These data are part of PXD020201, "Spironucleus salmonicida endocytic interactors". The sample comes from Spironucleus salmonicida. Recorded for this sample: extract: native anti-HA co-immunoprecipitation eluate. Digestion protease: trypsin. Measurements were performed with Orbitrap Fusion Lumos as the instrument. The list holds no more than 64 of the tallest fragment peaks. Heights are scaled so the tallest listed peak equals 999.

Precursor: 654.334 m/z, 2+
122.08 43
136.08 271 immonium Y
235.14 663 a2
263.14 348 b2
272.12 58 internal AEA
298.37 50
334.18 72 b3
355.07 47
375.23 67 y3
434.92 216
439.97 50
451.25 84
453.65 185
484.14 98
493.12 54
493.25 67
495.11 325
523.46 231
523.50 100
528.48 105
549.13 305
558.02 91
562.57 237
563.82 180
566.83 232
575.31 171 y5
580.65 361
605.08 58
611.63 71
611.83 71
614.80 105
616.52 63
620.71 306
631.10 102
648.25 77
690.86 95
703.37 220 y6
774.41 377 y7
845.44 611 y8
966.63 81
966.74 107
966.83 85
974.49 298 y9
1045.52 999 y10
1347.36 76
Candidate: YVAEAAQAESLR - very strong
Modified residues: none; Chemical formula: C56H90N16O20; Backbone bonds with an ion: 7 of 11; Precursor neutral mass: 1306.653 Da